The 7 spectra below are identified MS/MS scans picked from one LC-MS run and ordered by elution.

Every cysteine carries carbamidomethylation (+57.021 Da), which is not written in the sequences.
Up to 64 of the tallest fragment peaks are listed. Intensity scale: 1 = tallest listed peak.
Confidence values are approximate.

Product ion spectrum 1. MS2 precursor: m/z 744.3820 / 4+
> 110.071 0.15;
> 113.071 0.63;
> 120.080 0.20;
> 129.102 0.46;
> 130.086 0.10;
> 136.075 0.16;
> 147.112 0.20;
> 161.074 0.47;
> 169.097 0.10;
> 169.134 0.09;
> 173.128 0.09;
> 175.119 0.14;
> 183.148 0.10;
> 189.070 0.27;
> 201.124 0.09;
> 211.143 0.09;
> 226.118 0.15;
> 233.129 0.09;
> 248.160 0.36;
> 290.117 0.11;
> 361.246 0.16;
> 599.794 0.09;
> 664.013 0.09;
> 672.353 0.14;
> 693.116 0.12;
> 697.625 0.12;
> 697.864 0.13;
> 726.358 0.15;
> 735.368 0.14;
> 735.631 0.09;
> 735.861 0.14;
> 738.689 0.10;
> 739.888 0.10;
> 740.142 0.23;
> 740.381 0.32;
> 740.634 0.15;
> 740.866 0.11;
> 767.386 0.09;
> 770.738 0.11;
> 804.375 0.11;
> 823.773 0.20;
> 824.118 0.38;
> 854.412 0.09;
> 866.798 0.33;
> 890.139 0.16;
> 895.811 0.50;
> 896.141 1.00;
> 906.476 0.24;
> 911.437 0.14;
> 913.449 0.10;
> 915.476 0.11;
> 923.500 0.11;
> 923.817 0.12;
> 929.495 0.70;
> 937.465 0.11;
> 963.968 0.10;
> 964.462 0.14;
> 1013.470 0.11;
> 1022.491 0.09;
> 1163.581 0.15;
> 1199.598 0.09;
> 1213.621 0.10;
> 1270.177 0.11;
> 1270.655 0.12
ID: GMTSECSEIRQAGRPNKPDSITVVITK
Estimated confidence: 90%
PTMs: only the fixed ones
Monoisotopic mass: 2973.5012 Da
Precursor error: -0.8 ppm
Intensity explained: 43%
Labelled peaks:
| m/z | ion |
|---|---|
| 129.102 | y1-H2O |
| 130.086 | y1-NH3 |
| 147.112 | y1 |
| 161.074 | a2 |
| 189.070 | b2 |
| 248.160 | y2 |
| 290.117 | b3 |
| 361.246 | y3 |
| 739.888 | p-H2O++++ |
| 740.142 | p-H2O++++ isotope |
| 823.773 | y22+++ |
| 866.798 | y23+++ |
| 895.811 | y24+++ |
| 896.141 | y24+++ isotope |
| 929.495 | y25+++ |

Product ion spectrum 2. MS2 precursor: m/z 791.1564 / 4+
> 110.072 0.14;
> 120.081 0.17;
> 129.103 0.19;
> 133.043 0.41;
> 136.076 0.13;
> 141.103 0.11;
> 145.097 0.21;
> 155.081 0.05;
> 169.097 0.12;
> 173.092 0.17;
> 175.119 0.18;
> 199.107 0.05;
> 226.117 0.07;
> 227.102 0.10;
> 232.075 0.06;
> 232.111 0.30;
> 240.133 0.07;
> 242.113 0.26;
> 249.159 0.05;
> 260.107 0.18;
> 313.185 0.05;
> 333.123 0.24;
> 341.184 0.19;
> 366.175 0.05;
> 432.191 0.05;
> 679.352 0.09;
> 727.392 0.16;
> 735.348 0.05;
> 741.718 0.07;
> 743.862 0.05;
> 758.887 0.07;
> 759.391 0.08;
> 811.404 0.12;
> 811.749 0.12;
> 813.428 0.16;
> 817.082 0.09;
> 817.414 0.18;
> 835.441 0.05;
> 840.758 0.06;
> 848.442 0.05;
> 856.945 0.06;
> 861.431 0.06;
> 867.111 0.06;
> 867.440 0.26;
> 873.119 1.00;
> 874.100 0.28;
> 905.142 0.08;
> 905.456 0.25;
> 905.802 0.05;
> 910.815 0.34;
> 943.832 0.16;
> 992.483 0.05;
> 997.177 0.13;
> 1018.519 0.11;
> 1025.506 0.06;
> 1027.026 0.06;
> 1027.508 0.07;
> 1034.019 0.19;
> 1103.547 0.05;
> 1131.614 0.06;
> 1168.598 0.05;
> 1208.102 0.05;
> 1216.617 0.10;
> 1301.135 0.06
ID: TACVLPAPERPSQENHSRILPENFGSVR
Estimated confidence: 99%
PTMs: only the fixed ones
Monoisotopic mass: 3160.5836 Da
Precursor error: +4.1 ppm
Intensity explained: 66%
Labelled peaks:
| m/z | ion |
|---|---|
| 110.072 | imm(H) |
| 120.081 | imm(F) |
| 133.043 | imm(C(cam)) |
| 141.103 | PA-CO internal |
| 145.097 | a2 |
| 155.081 | b2-H2O |
| 169.097 | PA internal |
| 173.092 | b2 |
| 175.119 | y1 |
| 199.107 | PE-CO internal |
| 227.102 | PE internal |
| 232.075 | AC internal |
| 232.111 | CV-CO internal |
| 260.107 | CV internal |
| 333.123 | b3 |
| 432.191 | b4 |
| 679.352 | y6 |
| 741.718 | y19+++ |
| 813.428 | y14++ |
| 817.082 | y21+++ |
| 817.414 | y21+++ isotope |
| 840.758 | y22+++ |
| 873.119 | y23+++ |
| 905.456 | y8 |
| 910.815 | y24+++ |
| 943.832 | y25+++ |
| 997.177 | y26+++ |
| 1018.519 | y9 |
| 1025.506 | y18-NH3++ |
| 1034.019 | y18++ |
| 1103.547 | y19-NH3++ |
| 1131.614 | y10 |
| 1168.598 | b21-H2O++ |
| 1216.617 | y21-NH3++ |

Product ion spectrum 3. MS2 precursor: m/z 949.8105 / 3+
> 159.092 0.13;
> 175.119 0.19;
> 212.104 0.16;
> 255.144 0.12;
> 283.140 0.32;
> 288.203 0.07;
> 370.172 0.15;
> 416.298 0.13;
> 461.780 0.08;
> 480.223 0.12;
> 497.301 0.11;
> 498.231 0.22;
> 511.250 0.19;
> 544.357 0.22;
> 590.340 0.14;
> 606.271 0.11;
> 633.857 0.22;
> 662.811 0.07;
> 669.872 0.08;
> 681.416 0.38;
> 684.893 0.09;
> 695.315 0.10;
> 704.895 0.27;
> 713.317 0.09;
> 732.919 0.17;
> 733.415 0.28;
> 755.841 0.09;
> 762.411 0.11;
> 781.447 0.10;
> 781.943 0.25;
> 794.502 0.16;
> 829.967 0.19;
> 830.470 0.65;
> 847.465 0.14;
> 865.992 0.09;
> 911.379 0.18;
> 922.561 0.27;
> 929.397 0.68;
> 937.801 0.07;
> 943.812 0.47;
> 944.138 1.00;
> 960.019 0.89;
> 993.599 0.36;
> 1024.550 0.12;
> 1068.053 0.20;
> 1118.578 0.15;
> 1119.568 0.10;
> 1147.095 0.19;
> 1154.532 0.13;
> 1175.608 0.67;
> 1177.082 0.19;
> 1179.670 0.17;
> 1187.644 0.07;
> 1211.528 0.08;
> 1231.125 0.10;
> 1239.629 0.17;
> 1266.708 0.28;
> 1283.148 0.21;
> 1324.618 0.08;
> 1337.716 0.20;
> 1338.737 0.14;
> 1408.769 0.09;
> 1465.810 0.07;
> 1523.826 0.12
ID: PGGASQGGTSEPQGLDAASWAQIHQKLR
Estimated confidence: 99%
PTMs: none
Monoisotopic mass: 2846.4060 Da
Precursor error: +1.3 ppm
Intensity explained: 76%
Labelled peaks:
| m/z | ion |
|---|---|
| 159.092 | imm(W) |
| 175.119 | y1 |
| 212.104 | b3 |
| 255.144 | a4 |
| 283.140 | b4 |
| 288.203 | y2 |
| 370.172 | b5 |
| 416.298 | y3 |
| 461.780 | y7++ |
| 480.223 | b6-H2O |
| 497.301 | y8++ |
| 498.231 | b6 |
| 511.250 | PQGLD internal |
| 544.357 | y4 |
| 590.340 | y9++ |
| 633.857 | y10++ |
| 681.416 | y5 |
| 695.315 | b9-H2O |
| 704.895 | y12++ |
| 713.317 | b9 |
| 762.411 | y13++ |
| 794.502 | y6 |
| 847.465 | y15++ |
| 911.379 | b11-H2O |
| 922.561 | y7 |
| 929.397 | b11 |
| 943.812 | p-H2O+++ |
| 944.138 | p-NH3+++ |
| 960.019 | y17++ |
| 993.599 | y8 |
| 1024.550 | y18++ |
| 1068.053 | y19++ |
| 1118.578 | y20++ |
| 1147.095 | y21++ |
| 1175.608 | y22++ |
| 1179.670 | y9 |
| 1211.528 | b14 |
| 1231.125 | y23-NH3++ |
| 1239.629 | y23++ |
| 1266.708 | y10 |
| 1283.148 | y24++ |
| 1324.618 | b15 |
| 1408.769 | y12 |
| 1523.826 | y13 |

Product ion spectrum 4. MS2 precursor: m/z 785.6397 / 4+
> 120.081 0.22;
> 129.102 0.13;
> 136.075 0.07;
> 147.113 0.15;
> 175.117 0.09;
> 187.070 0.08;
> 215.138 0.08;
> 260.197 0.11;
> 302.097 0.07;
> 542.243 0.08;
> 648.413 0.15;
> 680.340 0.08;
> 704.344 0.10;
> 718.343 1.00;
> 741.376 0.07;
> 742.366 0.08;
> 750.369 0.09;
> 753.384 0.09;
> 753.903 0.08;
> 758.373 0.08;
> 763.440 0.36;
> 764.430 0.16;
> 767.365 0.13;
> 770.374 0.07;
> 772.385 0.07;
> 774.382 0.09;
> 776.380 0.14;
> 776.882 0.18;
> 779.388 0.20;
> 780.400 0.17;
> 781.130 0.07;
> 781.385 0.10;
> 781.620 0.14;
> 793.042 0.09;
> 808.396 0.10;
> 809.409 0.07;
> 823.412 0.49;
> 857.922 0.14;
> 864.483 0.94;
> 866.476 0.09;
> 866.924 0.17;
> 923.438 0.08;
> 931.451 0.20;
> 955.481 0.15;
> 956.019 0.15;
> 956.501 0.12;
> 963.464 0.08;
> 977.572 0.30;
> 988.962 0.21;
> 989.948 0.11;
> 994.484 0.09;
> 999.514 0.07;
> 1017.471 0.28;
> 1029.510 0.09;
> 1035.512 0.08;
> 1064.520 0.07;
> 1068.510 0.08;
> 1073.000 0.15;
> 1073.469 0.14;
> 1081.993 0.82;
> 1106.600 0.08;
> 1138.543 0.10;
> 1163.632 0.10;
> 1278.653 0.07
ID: VSSHCNEGTRPPLPLSEDGEITDFQLLK
Estimated confidence: 90%
PTMs: only the fixed ones
Monoisotopic mass: 3138.5292 Da
Precursor error: +0.2 ppm
Intensity explained: 67%
Labelled peaks:
| m/z | ion |
|---|---|
| 120.081 | imm(F) |
| 129.102 | y1-H2O |
| 147.113 | y1 |
| 187.070 | EG internal |
| 215.138 | IT internal |
| 260.197 | y2 |
| 302.097 | EDG internal |
| 542.243 | PLSED internal |
| 648.413 | y5 |
| 704.344 | y12++ |
| 718.343 | b13++ |
| 763.440 | y6 |
| 781.130 | p-H2O++++ |
| 781.385 | p-NH3++++ |
| 793.042 | b22+++ |
| 823.412 | b15++ |
| 857.922 | b16-H2O++ |
| 864.483 | y7 |
| 866.924 | b16++ |
| 931.451 | b17++ |
| 977.572 | y8 |
| 988.962 | b18++ |
| 1017.471 | b19++ |
| 1073.000 | b20-H2O++ |
| 1073.469 | b20-NH3++ |
| 1081.993 | b20++ |
| 1106.600 | y9 |
| 1138.543 | b21++ |
| 1163.632 | y10 |
| 1278.653 | y11 |

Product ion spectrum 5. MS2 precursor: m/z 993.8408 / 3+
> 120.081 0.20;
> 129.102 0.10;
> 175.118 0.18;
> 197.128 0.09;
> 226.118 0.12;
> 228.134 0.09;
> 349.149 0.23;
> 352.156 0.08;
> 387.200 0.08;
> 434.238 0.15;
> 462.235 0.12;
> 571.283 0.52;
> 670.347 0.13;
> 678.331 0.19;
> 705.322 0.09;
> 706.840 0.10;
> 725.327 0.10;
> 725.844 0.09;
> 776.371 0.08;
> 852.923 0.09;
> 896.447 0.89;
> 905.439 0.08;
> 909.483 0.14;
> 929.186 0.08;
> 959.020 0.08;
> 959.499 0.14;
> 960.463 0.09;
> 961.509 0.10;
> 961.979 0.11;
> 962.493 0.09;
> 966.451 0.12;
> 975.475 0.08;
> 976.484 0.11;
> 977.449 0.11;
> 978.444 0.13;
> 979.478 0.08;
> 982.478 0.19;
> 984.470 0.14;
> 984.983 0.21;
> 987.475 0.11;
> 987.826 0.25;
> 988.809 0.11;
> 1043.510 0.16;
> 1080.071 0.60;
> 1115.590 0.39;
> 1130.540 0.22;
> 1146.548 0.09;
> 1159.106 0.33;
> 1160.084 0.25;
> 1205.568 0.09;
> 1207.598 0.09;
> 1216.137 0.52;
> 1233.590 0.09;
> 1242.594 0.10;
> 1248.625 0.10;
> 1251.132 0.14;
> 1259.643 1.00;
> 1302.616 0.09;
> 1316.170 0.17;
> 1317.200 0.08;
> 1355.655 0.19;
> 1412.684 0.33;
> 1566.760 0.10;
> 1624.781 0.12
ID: FSNLSNSAGNAVLEALENSQHPARLSPR
Estimated confidence: 90%
PTMs: none
Monoisotopic mass: 2978.4958 Da
Precursor error: +1.6 ppm
Intensity explained: 36%
Labelled peaks:
| m/z | ion |
|---|---|
| 120.081 | imm(F) |
| 175.118 | y1 |
| 228.134 | y4-NH3++ |
| 349.149 | b3 |
| 434.238 | a4 |
| 462.235 | b4 |
| 909.483 | y16++ |
| 959.020 | y17++ |
| 1080.071 | y20++ |
| 1115.590 | y21++ |
| 1159.106 | y22++ |
| 1216.137 | y23++ |
| 1251.132 | y24-NH3++ |
| 1259.643 | y24++ |

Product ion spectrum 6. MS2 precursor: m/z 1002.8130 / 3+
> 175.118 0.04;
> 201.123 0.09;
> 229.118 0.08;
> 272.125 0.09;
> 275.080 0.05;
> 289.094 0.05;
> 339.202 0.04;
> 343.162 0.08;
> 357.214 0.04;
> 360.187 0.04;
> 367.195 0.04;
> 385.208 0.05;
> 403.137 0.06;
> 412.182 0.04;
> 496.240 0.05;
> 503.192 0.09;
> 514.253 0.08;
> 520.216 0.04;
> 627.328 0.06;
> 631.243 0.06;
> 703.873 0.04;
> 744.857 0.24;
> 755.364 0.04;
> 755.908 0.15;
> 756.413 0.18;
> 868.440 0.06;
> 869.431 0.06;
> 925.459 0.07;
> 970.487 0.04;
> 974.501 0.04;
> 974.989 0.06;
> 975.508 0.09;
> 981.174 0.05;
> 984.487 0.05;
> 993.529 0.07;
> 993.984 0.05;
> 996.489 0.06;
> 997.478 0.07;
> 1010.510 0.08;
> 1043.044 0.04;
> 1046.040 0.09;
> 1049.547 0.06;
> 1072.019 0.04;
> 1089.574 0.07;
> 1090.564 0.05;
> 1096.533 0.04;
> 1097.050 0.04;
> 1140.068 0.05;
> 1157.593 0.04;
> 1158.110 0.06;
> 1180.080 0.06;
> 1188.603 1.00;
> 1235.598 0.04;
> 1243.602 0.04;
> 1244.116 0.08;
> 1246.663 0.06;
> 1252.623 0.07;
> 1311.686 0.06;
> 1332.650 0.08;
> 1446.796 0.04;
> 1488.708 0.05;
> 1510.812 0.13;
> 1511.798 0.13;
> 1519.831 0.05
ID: DLNCQPSTAAVAAAQSVLRLSETNCDSK
Estimated confidence: 90%
PTMs: only the fixed ones
Monoisotopic mass: 3005.4182 Da
Precursor error: -0.4 ppm
Intensity explained: 44%
Labelled peaks:
| m/z | ion |
|---|---|
| 201.123 | a2 |
| 229.118 | b2 |
| 275.080 | NC internal |
| 289.094 | CQ internal |
| 343.162 | b3 |
| 403.137 | NCQ internal |
| 503.192 | b4 |
| 631.243 | b5 |
| 925.459 | y17++ |
| 974.989 | y18++ |
| 1010.510 | y19++ |
| 1046.040 | y20++ |
| 1096.533 | y21++ |
| 1140.068 | y22++ |
| 1180.080 | y23-NH3++ |
| 1188.603 | y23++ |
| 1243.602 | y24-H2O++ |
| 1244.116 | y24-NH3++ |
| 1252.623 | y24++ |
| 1332.650 | y25++ |

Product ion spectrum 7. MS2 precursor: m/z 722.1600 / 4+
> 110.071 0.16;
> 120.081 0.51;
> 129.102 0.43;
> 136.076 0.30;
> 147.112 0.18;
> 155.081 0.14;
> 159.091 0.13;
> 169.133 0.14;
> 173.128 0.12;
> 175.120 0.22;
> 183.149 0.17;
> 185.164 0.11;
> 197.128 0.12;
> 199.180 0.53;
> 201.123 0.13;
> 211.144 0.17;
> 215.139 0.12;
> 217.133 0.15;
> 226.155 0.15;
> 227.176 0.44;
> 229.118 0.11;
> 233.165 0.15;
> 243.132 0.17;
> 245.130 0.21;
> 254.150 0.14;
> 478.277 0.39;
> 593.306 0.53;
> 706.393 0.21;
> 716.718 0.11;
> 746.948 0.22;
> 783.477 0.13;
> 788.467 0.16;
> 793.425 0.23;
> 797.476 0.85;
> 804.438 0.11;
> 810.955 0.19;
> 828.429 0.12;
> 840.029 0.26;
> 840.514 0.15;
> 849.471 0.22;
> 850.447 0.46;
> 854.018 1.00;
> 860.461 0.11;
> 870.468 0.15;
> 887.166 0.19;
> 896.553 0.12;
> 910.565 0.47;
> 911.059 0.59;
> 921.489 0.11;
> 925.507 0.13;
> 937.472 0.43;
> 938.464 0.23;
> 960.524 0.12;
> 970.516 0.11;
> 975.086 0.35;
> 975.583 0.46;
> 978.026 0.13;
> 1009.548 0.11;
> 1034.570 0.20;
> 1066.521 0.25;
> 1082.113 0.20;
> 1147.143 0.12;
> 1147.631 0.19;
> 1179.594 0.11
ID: LGTGTLRSLRPILNTLLESGSLDGVFR
Estimated confidence: 90%
PTMs: none
Monoisotopic mass: 2884.6134 Da
Precursor error: -0.9 ppm
Intensity explained: 64%
Labelled peaks:
| m/z | ion |
|---|---|
| 120.081 | imm(F) |
| 173.128 | SL-CO internal |
| 175.120 | y1 |
| 183.149 | PI-CO internal |
| 197.128 | TL-H2O internal |
| 199.180 | IL-CO internal |
| 201.123 | SL internal |
| 211.144 | PI internal |
| 215.139 | TL internal |
| 227.176 | IL internal |
| 229.118 | LD internal |
| 243.132 | LE internal |
| 254.150 | b3-H2O |
| 478.277 | y4 |
| 593.306 | y5 |
| 706.393 | y6 |
| 746.948 | b14++ |
| 788.467 | b15-H2O++ |
| 793.425 | y7 |
| 797.476 | b15++ |
| 850.447 | y8 |
| 854.018 | b16++ |
| 910.565 | b17++ |
| 911.059 | b17++ isotope |
| 937.472 | y9 |
| 975.086 | b18++ |
| 975.583 | b18++ isotope |
| 1066.521 | y10 |
| 1082.113 | b21-NH3++ |
| 1179.594 | y11 |

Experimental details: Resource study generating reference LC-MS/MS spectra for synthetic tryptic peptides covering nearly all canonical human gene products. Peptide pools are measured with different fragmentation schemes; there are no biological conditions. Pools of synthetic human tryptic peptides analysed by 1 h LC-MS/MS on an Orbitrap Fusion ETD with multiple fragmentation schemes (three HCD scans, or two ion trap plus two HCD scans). The sample: run type: standard. Frag. method: HCD. Material: synthetic peptides.